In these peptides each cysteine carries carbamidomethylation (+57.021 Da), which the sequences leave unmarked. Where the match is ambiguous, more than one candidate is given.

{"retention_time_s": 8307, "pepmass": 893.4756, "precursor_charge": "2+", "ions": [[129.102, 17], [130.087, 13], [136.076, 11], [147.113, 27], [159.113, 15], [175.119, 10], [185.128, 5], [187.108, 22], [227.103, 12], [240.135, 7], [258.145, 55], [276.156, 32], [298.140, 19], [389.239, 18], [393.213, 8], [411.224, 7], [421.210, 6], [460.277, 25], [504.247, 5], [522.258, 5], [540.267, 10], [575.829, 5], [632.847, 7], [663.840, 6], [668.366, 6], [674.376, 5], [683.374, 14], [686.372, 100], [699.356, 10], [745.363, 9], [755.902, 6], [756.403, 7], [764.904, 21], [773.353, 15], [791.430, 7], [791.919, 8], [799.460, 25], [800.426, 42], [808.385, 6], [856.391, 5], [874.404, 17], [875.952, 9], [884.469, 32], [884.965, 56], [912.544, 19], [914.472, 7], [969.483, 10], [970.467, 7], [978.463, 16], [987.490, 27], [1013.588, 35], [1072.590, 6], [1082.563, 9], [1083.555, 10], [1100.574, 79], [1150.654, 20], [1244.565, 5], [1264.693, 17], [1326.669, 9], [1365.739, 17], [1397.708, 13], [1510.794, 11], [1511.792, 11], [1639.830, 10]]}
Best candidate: SVAYTNHTLLPEALEK - 99%
PTMs: none
Formula: C80H128N20O26
Cleavages seen: 13 of 15
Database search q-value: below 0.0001
Neutral mass: 1784.937 Da
Order taken from the database: S1-V2, P11-E12
Assigned peaks: 129.102 -> y1-H2O+ | 130.087 -> y1-NH3+ | 136.076 -> immonium Y | 147.113 -> y1+ | 159.113 -> a2+ | 185.128 -> internal-AL | 187.108 -> b2+ | 227.103 -> internal-PE | 240.135 -> b3-H2O+ | 258.145 -> b3+ | 276.156 -> y2+ | 298.140 -> internal-PEA | 389.239 -> y3+ | 393.213 -> a4+ | 411.224 -> internal-LPEA | 421.210 -> b4+ | 460.277 -> y4+ | 504.247 -> b5-H2O+ | 522.258 -> b5+ | 540.267 -> internal-PEALE | 575.829 -> y10++ | 632.847 -> y11++ | 663.840 -> b12++ | 668.366 -> y6-H2O+ | 683.374 -> y12++ | 686.372 -> y6+ | 699.356 -> b13++ | 745.363 -> a7+ | 755.902 -> b14++ | 756.403 -> b14++ isotope | 764.904 -> y13++ | 773.353 -> b7+ | 799.460 -> y7+ | 800.426 -> y14++ | 856.391 -> b8-H2O+ | 874.404 -> b8+ | 884.469 -> p-H2O++ | 884.965 -> p-NH3++ | 912.544 -> y8+ | 969.483 -> b9-H2O+ | 970.467 -> b9-NH3+ | 987.490 -> b9+ | 1013.588 -> y9+ | 1082.563 -> b10-H2O+ | 1083.555 -> b10-NH3+ | 1100.574 -> b10+ | 1150.654 -> y10+ | 1264.693 -> y11+ | 1326.669 -> b12+ | 1365.739 -> y12+ | 1397.708 -> b13+ | 1510.794 -> b14+ | 1511.792 -> b14+ isotope | 1639.830 -> b15+

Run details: Proteins extracted in 2% SDC with sonication, reduced, alkylated and digested twice with trypsin, desalted on C18 tips; label-free reverse-phase nanoLC (180 min gradient) on a Q Exactive Plus, positive mode, top-10 HCD. Sample conditions: organism: Synechococcus; treatment: cyanophage infection. Digestion enzyme: trypsin. Method used for fragmentation: HCD.